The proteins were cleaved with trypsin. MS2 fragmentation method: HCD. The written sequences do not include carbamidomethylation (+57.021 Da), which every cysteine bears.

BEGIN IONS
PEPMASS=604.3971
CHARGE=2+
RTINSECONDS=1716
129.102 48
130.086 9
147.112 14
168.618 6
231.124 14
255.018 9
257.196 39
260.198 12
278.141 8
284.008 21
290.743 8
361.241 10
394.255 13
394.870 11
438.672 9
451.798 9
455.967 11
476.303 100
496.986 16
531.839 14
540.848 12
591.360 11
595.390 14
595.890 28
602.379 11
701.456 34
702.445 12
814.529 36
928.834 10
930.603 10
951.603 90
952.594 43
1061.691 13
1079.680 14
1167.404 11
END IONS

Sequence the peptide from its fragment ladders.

Precursor at m/z 604.3971 and 2+, hence neutral mass 1206.780 Da.

y series | from C-terminus | start H2O + H+ (19.018):
y1 147.112: +128.094 = K
y2 260.198: +113.086 = L/I
y3 361.241: +101.043 = T
y5 602.379: +241.138 = a gap that could be L/I + Q
y6 701.456: +99.077 = V
y7 814.529: +113.073 = L/I
y8 951.603: +137.074 = H
y9 1079.680: +128.077 = K
What is left from the last y ion to MH+: 128.11 = K

b ions read from the N-terminal end; the starting point is a proton (1.007):
b2 257.196: +256.189 = perhaps K + K
b3 394.255: +137.059 = H
b(n) 1061.691: +667.436 = an unread stretch
(MH+ - H2O) less the final b ion: 128.09 = K

Sequence with mass gaps: KKHLV[241.138 Da]TLK. I and L are not distinguished.

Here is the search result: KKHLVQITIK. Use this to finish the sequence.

Gap 241.138 -> QI (241.143)
Peptide mass: 1206.781 Da (calculated).

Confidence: confident, 99%
Fragment annotation: 129.10 -> y1-H2O; 130.09 -> y1-NH3; 147.11 -> y1; 257.20 -> b2; 260.20 -> y2; 361.24 -> y3; 394.26 -> b3; 476.30 -> y8^2; 531.84 -> y9-NH3^2; 595.39 -> parent-H2O^2; 595.89 -> parent-NH3^2; 602.38 -> y5; 701.46 -> y6; 814.53 -> y7; 930.60 -> b8-H2O; 951.60 -> y8; 1061.69 -> b9; 1079.68 -> y9